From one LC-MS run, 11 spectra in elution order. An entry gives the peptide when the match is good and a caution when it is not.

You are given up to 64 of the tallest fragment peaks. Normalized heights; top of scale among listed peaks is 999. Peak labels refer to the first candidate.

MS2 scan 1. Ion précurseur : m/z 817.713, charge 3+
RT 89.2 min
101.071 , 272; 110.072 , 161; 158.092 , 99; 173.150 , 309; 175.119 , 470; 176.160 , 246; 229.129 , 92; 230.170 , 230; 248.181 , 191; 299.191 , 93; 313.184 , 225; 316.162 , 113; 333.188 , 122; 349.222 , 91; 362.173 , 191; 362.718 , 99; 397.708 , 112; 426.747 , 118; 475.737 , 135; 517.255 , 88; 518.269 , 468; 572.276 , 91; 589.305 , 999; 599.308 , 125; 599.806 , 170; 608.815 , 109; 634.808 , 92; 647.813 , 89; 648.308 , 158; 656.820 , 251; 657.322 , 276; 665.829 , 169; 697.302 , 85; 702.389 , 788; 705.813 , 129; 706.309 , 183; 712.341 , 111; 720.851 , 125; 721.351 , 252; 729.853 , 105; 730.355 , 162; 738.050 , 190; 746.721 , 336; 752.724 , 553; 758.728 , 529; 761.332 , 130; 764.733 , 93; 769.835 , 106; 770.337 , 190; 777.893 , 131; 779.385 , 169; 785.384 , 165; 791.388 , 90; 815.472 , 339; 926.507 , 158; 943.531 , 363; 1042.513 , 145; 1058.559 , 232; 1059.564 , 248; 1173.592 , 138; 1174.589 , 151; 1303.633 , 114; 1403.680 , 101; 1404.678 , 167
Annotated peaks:
589.31 y6
702.39 y7
175.12 y1
518.27 y5
943.53 y9
815.47 y8
101.07 Q immonium
1059.56 y10 iso1
1058.56 y10
230.17 intact tag
362.17 b4-H3PO4²⁺
770.34 b11-H3PO4²⁺ iso1
706.31 b10-H3PO4²⁺ iso1
1404.68 y13 iso1
926.51 y9-NH3
1174.59 y11 iso1
1173.59 y11
475.74 b6-H3PO4²⁺
705.81 b10-H3PO4²⁺
333.19 y3
316.16 y3-NH3
769.84 b11-H3PO4²⁺
1403.68 y13
158.09 y1-NH3
229.13 y2-NH3
572.28 y6-NH3
Top hit: [+229.1629]-S[+79.9663]RTS[+79.9663]VQTEDDQLIAGQSAR (0.60); alternatively [+229.1629]-S[+79.9663]RT[+79.9663]SVQTEDDQLIAGQSAR (0.25); alternatively [+229.1629]-SRT[+79.9663]S[+79.9663]VQTEDDQLIAGQSAR (0.15)
Localization is not certain.

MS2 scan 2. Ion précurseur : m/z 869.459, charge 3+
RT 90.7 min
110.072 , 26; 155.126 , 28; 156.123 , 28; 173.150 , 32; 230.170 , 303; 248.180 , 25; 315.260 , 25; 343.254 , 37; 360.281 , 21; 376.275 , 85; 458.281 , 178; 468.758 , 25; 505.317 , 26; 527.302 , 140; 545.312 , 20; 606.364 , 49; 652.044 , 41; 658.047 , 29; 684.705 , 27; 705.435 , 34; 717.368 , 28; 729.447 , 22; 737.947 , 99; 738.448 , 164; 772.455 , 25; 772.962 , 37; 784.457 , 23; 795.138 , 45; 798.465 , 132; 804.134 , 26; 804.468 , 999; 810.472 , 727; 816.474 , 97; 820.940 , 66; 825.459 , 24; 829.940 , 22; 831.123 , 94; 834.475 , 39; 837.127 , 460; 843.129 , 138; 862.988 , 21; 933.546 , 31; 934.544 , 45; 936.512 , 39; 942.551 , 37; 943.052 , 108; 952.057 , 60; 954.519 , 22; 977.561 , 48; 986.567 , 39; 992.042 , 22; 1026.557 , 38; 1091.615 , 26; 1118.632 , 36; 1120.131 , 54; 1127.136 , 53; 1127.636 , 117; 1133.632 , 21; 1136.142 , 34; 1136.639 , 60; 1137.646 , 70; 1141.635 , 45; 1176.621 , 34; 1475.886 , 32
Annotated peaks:
230.17 intact tag
458.28 b2
738.45 y9²⁺ iso1
527.30 b3-H3PO4
737.95 y9²⁺
376.28 y1
606.36 y3
834.48 y5
343.25 b1
772.96 y10-H3PO4²⁺ iso1
942.55 y13-H3PO4²⁺
705.44 y4
933.55 y6
505.32 y2
772.46 y10-H3PO4²⁺
315.26 a1
Top hit: [+229.1629]-LDS[+79.9663]PSRS[+79.9663]PSK[+229.1629]VEVTEK[+229.1629] (0.65); alternatively [+229.1629]-LDS[+79.9663]PSRSPS[+79.9663]K[+229.1629]VEVTEK[+229.1629] (0.20); alternatively [+229.1629]-LDSPS[+79.9663]RS[+79.9663]PSK[+229.1629]VEVTEK[+229.1629] (0.05)
Localization is not certain.
Protein: Phospholipid transfer protein C2CD2L (C2cd2l, Q80X80)

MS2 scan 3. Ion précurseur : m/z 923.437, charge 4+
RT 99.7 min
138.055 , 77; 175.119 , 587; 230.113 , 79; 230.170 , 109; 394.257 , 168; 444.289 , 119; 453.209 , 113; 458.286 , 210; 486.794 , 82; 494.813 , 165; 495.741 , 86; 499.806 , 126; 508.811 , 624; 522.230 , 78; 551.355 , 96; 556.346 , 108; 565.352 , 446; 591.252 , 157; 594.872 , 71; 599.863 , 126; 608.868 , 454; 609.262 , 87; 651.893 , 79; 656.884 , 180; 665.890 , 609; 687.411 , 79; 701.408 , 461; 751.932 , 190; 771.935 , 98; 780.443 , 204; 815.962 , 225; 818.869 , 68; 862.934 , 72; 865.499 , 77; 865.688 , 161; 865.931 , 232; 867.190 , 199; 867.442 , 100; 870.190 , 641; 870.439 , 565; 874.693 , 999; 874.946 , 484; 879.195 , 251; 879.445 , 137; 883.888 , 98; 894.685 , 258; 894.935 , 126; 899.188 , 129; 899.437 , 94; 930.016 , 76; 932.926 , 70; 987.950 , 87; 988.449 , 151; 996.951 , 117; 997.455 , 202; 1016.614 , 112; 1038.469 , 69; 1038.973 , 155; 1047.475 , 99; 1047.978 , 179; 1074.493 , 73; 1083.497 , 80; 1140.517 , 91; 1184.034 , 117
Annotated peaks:
508.81 b6²⁺
665.89 b9²⁺
175.12 y1
701.41 b10²⁺
608.87 b8²⁺
565.35 b7²⁺
815.96 b13²⁺
458.29 b5²⁺
780.44 b12²⁺
751.93 b11²⁺
656.88 b9-H2O²⁺
394.26 b3²⁺
599.86 b8-H2O²⁺
499.81 b6-H2O²⁺
453.21 y3
1016.61 b6
230.17 intact tag
556.35 b7-H2O²⁺
771.94 b12-NH3²⁺
609.26 y5-H3PO4
230.11 GAT internal
522.23 y4-H3PO4
865.50 b14²⁺
930.02 b15²⁺
Top hit: [+229.1629]-K[+229.1629]AEGATLSNATGAVESTS[+79.9663]QAGDRGSVSS[+79.9663]YDR (0.25); alternatively [+229.1629]-K[+229.1629]AEGATLSNATGAVESTSQAGDRGS[+79.9663]VSS[+79.9663]YDR (0.25); alternatively [+229.1629]-K[+229.1629]AEGATLSNATGAVES[+79.9663]TSQAGDRGSVSS[+79.9663]YDR (0.20); alternatively [+229.1629]-K[+229.1629]AEGATLSNATGAVEST[+79.9663]SQAGDRGSVSS[+79.9663]YDR (0.10)
Localization is not certain.

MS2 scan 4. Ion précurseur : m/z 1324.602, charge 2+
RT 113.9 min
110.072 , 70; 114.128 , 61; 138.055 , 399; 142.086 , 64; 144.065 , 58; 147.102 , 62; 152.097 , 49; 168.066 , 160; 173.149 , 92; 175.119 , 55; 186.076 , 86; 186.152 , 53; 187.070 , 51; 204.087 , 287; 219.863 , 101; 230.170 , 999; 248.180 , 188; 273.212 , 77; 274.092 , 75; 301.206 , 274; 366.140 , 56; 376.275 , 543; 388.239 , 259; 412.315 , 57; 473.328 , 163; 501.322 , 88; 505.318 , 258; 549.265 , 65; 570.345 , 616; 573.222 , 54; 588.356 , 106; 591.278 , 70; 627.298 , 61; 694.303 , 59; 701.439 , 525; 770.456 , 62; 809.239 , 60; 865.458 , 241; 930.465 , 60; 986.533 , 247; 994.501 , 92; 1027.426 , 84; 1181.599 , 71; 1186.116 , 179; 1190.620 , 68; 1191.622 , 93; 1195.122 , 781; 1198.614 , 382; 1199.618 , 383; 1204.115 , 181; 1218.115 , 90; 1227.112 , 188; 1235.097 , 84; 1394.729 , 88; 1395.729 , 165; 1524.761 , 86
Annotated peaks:
230.17 intact tag
570.35 b4-H3PO4
376.28 y1
701.44 y4
1199.62 y9-H3PO4 iso1
1198.61 y9-H3PO4
301.21 b1
388.24 b2
505.32 y2
986.53 y7-H3PO4
473.33 a3
501.32 b3
1394.73 y11-H3PO4
1027.43 b7
273.21 a1
770.46 y5-H3PO4
Top hit: [+229.1629]-ASLS[+79.9663]PM[+15.9949]DEPVPDSES[+79.9663]PVEK[+229.1629] (0.95)
Protein: Microtubule-associated protein 1B (Map1b, P14873); Order not fixed by the main ion series: S4-D7, E8-S15, P16-V17

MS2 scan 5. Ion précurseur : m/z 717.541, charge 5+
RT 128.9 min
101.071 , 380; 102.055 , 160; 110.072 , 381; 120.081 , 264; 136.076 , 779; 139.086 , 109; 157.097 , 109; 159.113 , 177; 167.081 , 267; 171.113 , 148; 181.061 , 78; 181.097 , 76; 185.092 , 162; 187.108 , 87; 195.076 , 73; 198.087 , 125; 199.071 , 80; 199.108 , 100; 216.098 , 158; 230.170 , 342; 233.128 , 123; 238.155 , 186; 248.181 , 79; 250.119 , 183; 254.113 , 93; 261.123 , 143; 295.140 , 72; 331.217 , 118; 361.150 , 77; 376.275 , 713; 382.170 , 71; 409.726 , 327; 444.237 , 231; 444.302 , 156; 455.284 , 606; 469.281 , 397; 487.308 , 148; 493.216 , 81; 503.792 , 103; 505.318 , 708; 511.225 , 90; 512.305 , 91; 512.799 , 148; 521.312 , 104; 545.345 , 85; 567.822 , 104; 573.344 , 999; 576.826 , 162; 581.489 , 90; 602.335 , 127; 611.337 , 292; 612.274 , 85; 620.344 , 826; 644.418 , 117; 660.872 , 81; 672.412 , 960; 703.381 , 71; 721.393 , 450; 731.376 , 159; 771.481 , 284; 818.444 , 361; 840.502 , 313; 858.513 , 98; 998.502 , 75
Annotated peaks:
573.34 b3
672.41 b4
620.34 y3
136.08 Y immonium
376.28 y1
505.32 y2
721.39 y4
110.07 H immonium
101.07 Q immonium
818.44 y5
230.17 intact tag
409.73 y5²⁺
840.50 b6-H3PO4
771.48 b5
167.08 PS-H2O internal
444.24 y6-H3PO4²⁺
159.11 SV-CO internal
185.09 PS internal
102.06 E immonium
216.10 SQ internal
444.30 b2
487.31 y2-H2O
171.11 TP-CO internal
261.12 PY internal
602.34 y3-H2O
198.09 SQ-H2O internal
233.13 PY-CO internal
331.22 b1
644.42 a4
157.10 PS-CO internal
199.11 TP internal
187.11 SV internal
545.35 a3
181.10 TP-H2O internal
703.38 y4-H2O
Top hit: [+229.1629]-TLEVVS[+79.9663]PSQSVTGSAGHTPYYQS[+79.9663]PTDEK[+229.1629] (0.55); alternatively [+229.1629]-TLEVVSPS[+79.9663]QSVTGSAGHTPYYQS[+79.9663]PTDEK[+229.1629] (0.20)
Localization is not certain.

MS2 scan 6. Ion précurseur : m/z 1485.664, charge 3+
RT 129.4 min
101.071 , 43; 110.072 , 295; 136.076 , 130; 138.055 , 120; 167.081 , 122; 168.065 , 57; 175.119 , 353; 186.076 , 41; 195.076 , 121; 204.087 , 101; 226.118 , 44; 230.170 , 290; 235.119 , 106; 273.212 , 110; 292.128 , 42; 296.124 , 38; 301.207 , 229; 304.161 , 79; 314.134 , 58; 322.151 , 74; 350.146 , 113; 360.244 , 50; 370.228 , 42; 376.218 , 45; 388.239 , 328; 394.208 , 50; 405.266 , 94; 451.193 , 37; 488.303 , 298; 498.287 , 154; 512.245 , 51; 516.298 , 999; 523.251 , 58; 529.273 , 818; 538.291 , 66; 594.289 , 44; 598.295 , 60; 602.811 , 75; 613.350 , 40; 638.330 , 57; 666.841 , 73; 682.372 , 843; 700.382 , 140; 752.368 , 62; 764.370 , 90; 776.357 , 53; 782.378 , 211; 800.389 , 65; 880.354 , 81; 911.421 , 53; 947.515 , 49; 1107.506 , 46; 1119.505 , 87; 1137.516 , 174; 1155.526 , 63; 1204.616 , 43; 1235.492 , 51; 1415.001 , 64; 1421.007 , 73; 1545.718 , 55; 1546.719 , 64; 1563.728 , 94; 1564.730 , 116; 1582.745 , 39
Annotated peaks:
516.30 b3
682.37 b5-H3PO4
529.27 y4
175.12 y1
388.24 b2
488.30 a3
110.07 H immonium
230.17 intact tag
301.21 b1
782.38 y7-H3PO4
1137.52 y10-H3PO4
498.29 b3-H2O
136.08 Y immonium
1564.73 y14-H3PO4 iso1
350.15 PDH internal
273.21 a1
235.12 HP internal
1563.73 y14-H3PO4
880.35 y7
304.16 y2
322.15 HPS internal
598.30 y5-H3PO4
523.25 PPAQE internal
314.13 TPD internal
911.42 y8-H3PO4
512.25 y4-NH3
1235.49 y10
394.21 PPAQ internal
360.24 a2
947.52 b8-H3PO4
594.29 PPAQEA internal
226.12 QP internal
1204.62 b10-H3PO4
101.07 Q immonium
370.23 b2-H2O
292.13 AGY internal
613.35 b4
296.12 TPD-H2O internal
451.19 TPDH internal
Top hit: [+229.1629]-ASQPS[+79.9663]PPAQEAGYSTLAQSYTPDHPSELPEEPSS[+79.9663]PQER (0.90)
Protein: Microtubule-associated protein 2 (Map2, P20357); Order not fixed by the main ion series: S5-L28, P29-E31, P32-S34, P35-Q36

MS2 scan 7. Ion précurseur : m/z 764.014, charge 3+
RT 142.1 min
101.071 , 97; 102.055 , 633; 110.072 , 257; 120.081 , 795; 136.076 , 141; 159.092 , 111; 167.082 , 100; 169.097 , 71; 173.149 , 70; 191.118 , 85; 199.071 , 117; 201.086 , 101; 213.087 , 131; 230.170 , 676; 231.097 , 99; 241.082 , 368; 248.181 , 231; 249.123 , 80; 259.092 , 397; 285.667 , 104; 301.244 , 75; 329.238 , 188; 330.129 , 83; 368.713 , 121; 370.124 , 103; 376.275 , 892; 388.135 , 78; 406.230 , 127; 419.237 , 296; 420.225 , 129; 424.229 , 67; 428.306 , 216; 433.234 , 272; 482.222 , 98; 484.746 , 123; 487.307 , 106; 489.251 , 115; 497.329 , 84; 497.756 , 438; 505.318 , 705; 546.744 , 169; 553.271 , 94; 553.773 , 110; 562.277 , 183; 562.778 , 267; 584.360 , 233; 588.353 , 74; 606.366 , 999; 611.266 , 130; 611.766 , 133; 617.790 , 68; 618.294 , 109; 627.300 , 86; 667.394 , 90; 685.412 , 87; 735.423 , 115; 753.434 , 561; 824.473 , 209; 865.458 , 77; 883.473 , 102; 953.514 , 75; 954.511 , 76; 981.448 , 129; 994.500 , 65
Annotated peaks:
606.37 y3
376.28 y1
120.08 F immonium
505.32 y2
230.17 intact tag
102.06 E immonium
753.43 y4
259.09 EE internal
241.08 EE-H2O internal
584.36 b4-H3PO4
428.31 b2
824.47 y5
329.24 b1
213.09 TE-H2O internal
981.45 b7-H3PO4
735.42 y4-H2O
487.31 y2-H2O
370.12 EEE-H2O internal
201.09 EA internal
231.10 TE internal
685.41 b5-H3PO4
497.33 b3-H3PO4
330.13 EEA internal
249.12 FT internal
388.14 EEE internal
954.51 y6 iso1
953.51 y6
301.24 a1
588.35 y3-H2O
Top hit: [+229.1629]-VVS[+79.9663]STS[+79.9663]EEEEAFTEK[+229.1629] (0.60); alternatively [+229.1629]-VVSS[+79.9663]TS[+79.9663]EEEEAFTEK[+229.1629] (0.25); alternatively [+229.1629]-VVSST[+79.9663]S[+79.9663]EEEEAFTEK[+229.1629] (0.05)
Localization is not certain.
Protein: Oxidation resistance protein 1 (Oxr1, Q4KMM3)

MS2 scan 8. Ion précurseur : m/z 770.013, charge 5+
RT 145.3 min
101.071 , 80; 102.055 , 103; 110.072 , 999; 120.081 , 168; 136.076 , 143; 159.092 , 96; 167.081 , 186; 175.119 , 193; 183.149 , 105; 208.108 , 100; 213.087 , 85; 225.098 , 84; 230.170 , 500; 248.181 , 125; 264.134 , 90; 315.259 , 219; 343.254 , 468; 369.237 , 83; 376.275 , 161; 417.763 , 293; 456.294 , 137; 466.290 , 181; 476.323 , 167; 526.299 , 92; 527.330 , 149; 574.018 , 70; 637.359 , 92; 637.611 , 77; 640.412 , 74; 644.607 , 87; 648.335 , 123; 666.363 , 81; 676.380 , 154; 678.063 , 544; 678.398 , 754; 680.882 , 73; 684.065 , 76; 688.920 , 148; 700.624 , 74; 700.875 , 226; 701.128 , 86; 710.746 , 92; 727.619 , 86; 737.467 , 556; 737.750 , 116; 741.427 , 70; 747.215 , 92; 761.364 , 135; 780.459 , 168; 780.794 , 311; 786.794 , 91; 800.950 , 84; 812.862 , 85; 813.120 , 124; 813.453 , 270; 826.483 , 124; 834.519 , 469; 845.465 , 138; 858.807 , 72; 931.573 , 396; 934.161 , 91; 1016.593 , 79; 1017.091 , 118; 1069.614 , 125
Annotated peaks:
110.07 H immonium
737.47 y7
230.17 intact tag
834.52 y8
343.25 b1
931.57 y9
417.76 y8²⁺
813.45 b19³⁺ iso1
315.26 a1
175.12 y1
466.29 y9²⁺
120.08 F immonium
476.32 b5²⁺
527.33 y5
688.92 b10²⁺
456.29 y4
813.12 b19³⁺
1017.09 b16-H3PO4²⁺ iso1
225.10 HS internal
369.24 y7²⁺
1016.59 b16-H3PO4²⁺
640.41 y6
858.81 b20³⁺
Top hit: [+229.1629]-LPPGK[+229.1629]PGVGDVSRPFS[+79.9663]PPIHSSS[+79.9663]PPPIAPLAR (0.40); alternatively [+229.1629]-LPPGK[+229.1629]PGVGDVS[+79.9663]RPFSPPIHSSS[+79.9663]PPPIAPLAR (0.10); alternatively [+229.1629]-LPPGK[+229.1629]PGVGDVSRPFS[+79.9663]PPIHS[+79.9663]SSPPPIAPLAR (0.10); alternatively [+229.1629]-LPPGK[+229.1629]PGVGDVSRPFS[+79.9663]PPIHSS[+79.9663]SPPPIAPLAR (0.10)
Localization is not certain.

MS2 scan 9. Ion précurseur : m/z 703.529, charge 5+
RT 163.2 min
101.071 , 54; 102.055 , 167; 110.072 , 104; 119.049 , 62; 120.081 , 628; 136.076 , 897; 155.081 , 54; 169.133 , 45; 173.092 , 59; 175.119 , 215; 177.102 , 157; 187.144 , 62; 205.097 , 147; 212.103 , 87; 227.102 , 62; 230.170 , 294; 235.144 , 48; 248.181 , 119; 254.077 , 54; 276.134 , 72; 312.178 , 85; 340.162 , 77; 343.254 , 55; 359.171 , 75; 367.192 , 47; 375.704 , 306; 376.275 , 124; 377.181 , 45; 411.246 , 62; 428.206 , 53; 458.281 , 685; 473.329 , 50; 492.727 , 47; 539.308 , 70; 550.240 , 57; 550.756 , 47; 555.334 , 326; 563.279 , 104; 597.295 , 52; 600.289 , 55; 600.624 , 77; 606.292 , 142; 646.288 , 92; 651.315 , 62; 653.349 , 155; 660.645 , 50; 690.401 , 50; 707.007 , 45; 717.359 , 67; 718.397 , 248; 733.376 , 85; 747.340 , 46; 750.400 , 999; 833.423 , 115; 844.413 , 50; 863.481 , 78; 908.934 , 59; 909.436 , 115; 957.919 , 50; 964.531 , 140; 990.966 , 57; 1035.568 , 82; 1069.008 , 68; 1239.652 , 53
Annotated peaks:
750.40 y6
136.08 Y immonium
458.28 b2
120.08 F immonium
555.33 b3
375.70 y6²⁺
230.17 intact tag
718.40 b4
175.12 y1
102.06 E immonium
177.10 GF-CO internal
653.35 y5
205.10 GF internal
964.53 y8
833.42 b5
110.07 H immonium
212.10 PN internal
312.18 y2
733.38 y6-NH3
1035.57 y9
863.48 y7
340.16 PNQ internal
276.13 GFA internal
539.31 y4
717.36 EDDK[+229.1629] internal
411.25 y3
173.09 AT internal
343.25 b1
101.07 Q immonium
155.08 AT-H2O internal
1239.65 y11
690.40 a4
957.92 b12-H3PO4²⁺
367.19 y6-NH3²⁺
377.18 GFAT internal
Top hit: [+229.1629]-LDPYDS[+79.9663]S[+79.9663]EDDK[+229.1629]EYVGFATLPNQVHR (0.65); alternatively [+229.1629]-LDPYDS[+79.9663]SEDDK[+229.1629]EY[+79.9663]VGFATLPNQVHR (0.15); alternatively [+229.1629]-LDPYDSS[+79.9663]EDDK[+229.1629]EY[+79.9663]VGFATLPNQVHR (0.15)
Localization is not certain.
Protein: Septin-4 (Septin4, P28661)

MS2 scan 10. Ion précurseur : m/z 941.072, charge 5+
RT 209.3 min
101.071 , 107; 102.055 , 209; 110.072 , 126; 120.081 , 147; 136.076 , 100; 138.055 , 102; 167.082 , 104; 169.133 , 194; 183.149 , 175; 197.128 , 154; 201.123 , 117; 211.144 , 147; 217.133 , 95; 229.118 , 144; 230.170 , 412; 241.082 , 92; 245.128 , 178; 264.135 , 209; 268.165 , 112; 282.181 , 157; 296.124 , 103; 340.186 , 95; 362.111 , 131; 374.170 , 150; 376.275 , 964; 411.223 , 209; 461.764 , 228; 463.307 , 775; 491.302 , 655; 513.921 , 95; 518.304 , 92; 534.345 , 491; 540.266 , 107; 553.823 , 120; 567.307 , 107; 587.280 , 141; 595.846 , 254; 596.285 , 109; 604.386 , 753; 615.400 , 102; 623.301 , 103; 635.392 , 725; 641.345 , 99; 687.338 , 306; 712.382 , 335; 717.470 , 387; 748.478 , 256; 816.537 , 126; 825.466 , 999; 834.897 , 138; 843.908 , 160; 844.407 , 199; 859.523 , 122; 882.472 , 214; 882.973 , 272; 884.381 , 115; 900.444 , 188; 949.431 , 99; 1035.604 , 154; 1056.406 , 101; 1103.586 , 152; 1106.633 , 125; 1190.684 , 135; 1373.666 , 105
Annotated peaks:
825.47 b6
376.28 y1
463.31 y2
635.39 y4
534.35 y3
230.17 intact tag
712.38 b5
748.48 y5
411.22 PLAE internal
102.06 E immonium
282.18 ALP internal
1035.60 b8
362.11 PPS[+79.9663] internal
1106.63 b9
540.27 PLAEE internal
101.07 Q immonium
641.35 b4
Top hit: [+229.1629]-DQPAALPLAEETANLPPS[+79.9663]PPPS[+79.9663]PASEQTATVEEDLLTASK[+229.1629] (0.40); alternatively [+229.1629]-DQPAALPLAEETANLPPS[+79.9663]PPPSPAS[+79.9663]EQTATVEEDLLTASK[+229.1629] (0.10); alternatively [+229.1629]-DQPAALPLAEETANLPPSPPPS[+79.9663]PAS[+79.9663]EQTATVEEDLLTASK[+229.1629] (0.10); alternatively [+229.1629]-DQPAALPLAEETANLPPS[+79.9663]PPPSPASEQTAT[+79.9663]VEEDLLTASK[+229.1629] (0.05)
Localization is not certain.

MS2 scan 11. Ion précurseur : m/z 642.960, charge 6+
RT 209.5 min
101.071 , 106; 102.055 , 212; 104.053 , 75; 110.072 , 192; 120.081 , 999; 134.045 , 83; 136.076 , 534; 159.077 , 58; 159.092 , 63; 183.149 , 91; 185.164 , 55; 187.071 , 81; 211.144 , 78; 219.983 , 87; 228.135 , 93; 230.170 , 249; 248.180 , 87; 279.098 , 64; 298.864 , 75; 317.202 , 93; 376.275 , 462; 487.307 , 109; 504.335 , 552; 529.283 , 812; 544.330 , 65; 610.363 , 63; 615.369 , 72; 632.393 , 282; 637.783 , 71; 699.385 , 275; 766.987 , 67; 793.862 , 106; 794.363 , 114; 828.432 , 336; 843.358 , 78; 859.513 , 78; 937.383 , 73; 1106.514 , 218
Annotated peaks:
529.28 b3
504.34 y2
136.08 Y immonium
376.28 y1
828.43 b6
632.39 y3
699.39 b5
230.17 intact tag
1106.51 b8
102.06 E immonium
487.31 y2-NH3
101.07 Q immonium
317.20 b1
228.14 LN internal
183.15 PL-CO internal
187.07 GE internal
859.51 y5
211.14 PL internal
615.37 y3-NH3
279.10 YD internal
159.08 GE-CO internal
Top hit: [+229.1629]-SPDLGEYDPLTQADS[+79.9663]DES[+79.9663]EDDLVLNLQQK[+229.1629] (0.35); alternatively [+229.1629]-SPDLGEYDPLT[+79.9663]QADS[+79.9663]DESEDDLVLNLQQK[+229.1629] (0.25); alternatively [+229.1629]-SPDLGEYDPLT[+79.9663]QADSDES[+79.9663]EDDLVLNLQQK[+229.1629] (0.25)
Localization is not certain.
Protein: Protein FAM234B (Fam234b, Q8BYI8)

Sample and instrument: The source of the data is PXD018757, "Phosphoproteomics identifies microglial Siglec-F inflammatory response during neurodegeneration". Biological source: Mus musculus. Urea lysis, trypsin digestion, TMT 6/10-plex labelling, pTyr IP plus IMAC, pSer/pThr motif IP, high-pH fractionation, Fe-NTA; nanoLC-MS/MS on Q Exactive Plus/HF-X Orbitrap, HCD. Experimental condition: method: TMT labelled, phosphopeptide enrichment, LC-MS/MS. Proteolysis was carried out with trypsin. Note that fragmentation was by HCD.